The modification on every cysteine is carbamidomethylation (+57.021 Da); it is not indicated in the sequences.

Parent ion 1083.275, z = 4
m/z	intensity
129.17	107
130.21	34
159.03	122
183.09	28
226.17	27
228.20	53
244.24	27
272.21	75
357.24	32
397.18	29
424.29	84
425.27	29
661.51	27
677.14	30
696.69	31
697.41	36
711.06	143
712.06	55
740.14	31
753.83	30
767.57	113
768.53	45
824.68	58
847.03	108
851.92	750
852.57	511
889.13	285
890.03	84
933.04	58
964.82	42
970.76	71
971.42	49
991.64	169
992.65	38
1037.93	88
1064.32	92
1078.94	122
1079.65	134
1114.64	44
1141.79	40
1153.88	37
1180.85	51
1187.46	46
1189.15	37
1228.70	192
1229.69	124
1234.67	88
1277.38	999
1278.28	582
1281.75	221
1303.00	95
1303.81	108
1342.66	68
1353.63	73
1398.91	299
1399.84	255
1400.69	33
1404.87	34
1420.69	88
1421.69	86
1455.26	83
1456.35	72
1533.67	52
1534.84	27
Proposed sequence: KVPVPEGLDLDAWINEPPSDSESEDEKPKAIFHEEEPR selected as M+1
Certainty: uncertain, 55%
Observed mass: 4329.071 Da (M+1 peak)
Identified fragments: 1277.38 = y22²⁺ | 851.92 = y22³⁺ | 1398.91 = y24²⁺ | 889.13 = b16²⁺ | 1228.70 = y21²⁺ | 711.06 = b13²⁺ | 159.03 = immonium W | 767.57 = b14²⁺ | 1303.00 = b24²⁺ or y34³⁺ | 1420.69 = b13 | 1234.67 = b12 | 1421.69 = b13 iso1 | 424.29 = b4 | 1455.26 = y25²⁺ | 272.21 = y2 | 824.68 = b15²⁺ | 933.04 = y24³⁺ | 228.20 = b2 | 1533.67 = b14 | 677.14 = y11²⁺ | 425.27 = b4 iso1 | 1534.84 = b14 iso1

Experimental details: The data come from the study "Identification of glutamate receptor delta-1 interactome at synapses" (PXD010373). organism=Mus musculus. Conditions of this sample: strain: Swiss; material: brain synaptic membrane fraction; time: postnatal day 15; extract: immunoprecipitation, on-bead tryptic digest. Digestion enzyme: trypsin. Acquisition: HCD on Orbitrap Fusion Lumos. MS2 resolution: low (0.5 m/z tolerance).